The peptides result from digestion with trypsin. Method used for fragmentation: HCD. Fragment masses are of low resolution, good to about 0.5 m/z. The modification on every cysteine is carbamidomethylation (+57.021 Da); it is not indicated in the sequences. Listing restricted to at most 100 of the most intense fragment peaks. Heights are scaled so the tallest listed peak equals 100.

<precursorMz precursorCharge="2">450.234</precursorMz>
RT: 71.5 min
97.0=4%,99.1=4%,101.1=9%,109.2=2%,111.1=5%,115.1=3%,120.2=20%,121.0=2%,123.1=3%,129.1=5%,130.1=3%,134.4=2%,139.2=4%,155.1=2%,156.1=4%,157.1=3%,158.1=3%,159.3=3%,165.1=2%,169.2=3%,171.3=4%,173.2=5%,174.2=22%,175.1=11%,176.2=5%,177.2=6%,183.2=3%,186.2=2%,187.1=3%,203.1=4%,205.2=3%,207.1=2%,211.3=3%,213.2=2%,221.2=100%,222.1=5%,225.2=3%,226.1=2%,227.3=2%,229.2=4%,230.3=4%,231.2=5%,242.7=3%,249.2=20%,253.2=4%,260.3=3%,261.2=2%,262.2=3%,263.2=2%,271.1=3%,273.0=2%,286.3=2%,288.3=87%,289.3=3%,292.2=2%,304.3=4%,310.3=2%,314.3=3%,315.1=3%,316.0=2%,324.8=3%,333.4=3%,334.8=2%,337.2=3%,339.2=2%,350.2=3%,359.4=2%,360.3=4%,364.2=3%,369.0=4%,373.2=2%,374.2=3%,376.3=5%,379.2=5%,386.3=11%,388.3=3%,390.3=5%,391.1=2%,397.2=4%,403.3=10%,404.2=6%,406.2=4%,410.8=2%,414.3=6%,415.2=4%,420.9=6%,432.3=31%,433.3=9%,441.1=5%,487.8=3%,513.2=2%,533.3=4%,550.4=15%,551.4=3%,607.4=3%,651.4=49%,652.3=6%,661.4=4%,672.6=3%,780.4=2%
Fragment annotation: 175.1 y1+ +R, 288.3 y2+ +I, 403.3 y3+ +D, 550.4 y4+ +F, 651.4 y5+ +T, 249.2 b2+ +TF, 350.2 b3+ +T, 386.3 y3-NH3+, 780.4 y6-H2O+, 231.2 b2-H2O+, 221.2 a2+, 120.2 imm(F), 551.4 y4+ isotope, 652.3 y5+ isotope
Proposed sequence: TFTFDIR - high
Mods: none
Elemental formula: C42H62N10O12
Matched intensity: 50%
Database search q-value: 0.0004
Residues whose order the peaks leave open: T1-F2